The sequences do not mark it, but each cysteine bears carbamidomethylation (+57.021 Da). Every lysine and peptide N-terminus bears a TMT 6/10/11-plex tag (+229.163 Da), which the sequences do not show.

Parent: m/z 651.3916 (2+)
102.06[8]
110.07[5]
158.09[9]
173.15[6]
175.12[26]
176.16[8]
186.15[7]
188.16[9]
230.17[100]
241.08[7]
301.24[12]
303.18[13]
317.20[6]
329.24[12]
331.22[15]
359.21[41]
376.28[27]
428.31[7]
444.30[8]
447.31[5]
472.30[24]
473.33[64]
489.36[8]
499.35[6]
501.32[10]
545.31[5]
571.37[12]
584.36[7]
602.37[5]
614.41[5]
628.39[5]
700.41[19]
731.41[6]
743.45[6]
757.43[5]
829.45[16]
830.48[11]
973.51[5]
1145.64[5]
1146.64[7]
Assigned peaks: Imm-E (102.06), intact tag (230.17), a1 (331.22), b1 (359.21), y1 (376.28), a2 (444.30), b2 (472.30), y2 (473.33), b3 (571.37), y3-H2O (584.36), y3 (602.37), b4 (700.41), y4 (731.41), b5 (829.45), y5 (830.48)
Leading candidate: EIVEQ[+0.9840]PK
Conf.: 99%
Modified residues: deamidation on Q5 | Elemental formula: C53[13C]8H102N10[15N]2O18 | Precursor mass error: +3.2 ppm | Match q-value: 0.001 | Protein match: Myosin-binding protein C, fast-type (Mybpc2, Q5XKE0) | Species: Mus musculus | Observed mass: 1300.769 Da

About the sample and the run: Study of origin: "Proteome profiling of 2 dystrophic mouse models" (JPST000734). Derived from Mus musculus. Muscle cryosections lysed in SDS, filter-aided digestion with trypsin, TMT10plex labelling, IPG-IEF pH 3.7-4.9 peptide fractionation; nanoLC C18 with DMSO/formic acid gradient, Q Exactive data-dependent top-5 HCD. Conditions of this sample: strain: C57BL/6 background; material: tibialis anterior muscle; health: mixed: healthy and Duchenne muscular dystrophy models; multiplexed genotypes: wild type, mdx, mdx52 (3 mice each); fraction: IEF fraction 33. The protease used was trypsin. MS instrument: Q Exactive | fragmentation: HCD.